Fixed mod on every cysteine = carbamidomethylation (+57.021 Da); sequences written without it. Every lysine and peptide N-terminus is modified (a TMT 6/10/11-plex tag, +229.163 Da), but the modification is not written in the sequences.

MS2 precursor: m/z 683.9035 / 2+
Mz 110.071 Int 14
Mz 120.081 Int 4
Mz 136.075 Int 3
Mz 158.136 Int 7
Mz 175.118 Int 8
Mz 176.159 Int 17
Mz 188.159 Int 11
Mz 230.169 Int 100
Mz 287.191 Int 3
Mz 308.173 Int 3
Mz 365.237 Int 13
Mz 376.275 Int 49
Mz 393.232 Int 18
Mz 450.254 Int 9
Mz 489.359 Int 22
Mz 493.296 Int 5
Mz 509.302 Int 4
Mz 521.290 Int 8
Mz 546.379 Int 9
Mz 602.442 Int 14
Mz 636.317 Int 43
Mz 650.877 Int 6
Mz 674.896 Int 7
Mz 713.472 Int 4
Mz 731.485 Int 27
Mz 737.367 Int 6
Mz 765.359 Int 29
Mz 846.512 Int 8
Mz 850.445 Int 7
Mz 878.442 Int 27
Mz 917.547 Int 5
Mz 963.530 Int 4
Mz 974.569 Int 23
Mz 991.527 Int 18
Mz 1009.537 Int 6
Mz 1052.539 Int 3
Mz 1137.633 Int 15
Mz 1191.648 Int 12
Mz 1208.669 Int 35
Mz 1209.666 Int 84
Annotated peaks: imm. Y at 136.075 | cleaved tag at 230.169 | a1 at 365.237 | y1 at 376.275 | b1 at 393.232 | b2 at 450.254 | y2 at 489.359 | a3 at 493.296 | b3 at 521.290 | y3 at 602.442 | b4 at 636.317 | parent-18^2+ at 674.896 | y4-18 at 713.472 | y4 at 731.485 | a5 at 737.367 | b5 at 765.359 | y5 at 846.512 | a6 at 850.445 | b6 at 878.442 | y6 at 917.547 | a7 at 963.530 | y7 at 974.569 | b7 at 991.527
Peptide: YGADELLK, probability 99%
Mods: only the fixed ones
Formula: C57[13C]8H105N11[15N]2O18
Calculated mass: 1365.7910 Da
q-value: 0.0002
Source protein: Arp2/3 complex 34 kDa subunit (NEMVEDRAFT_v1g241492, A7RY65)
Protein's organism: Nematostella vectensis
Observed mass: 1365.792 Da
Order taken from the database: none

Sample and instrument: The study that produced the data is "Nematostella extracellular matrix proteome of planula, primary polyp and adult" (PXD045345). The sample comes from Nematostella vectensis. Protease for the digest: trypsin. Spectra from Q Exactive.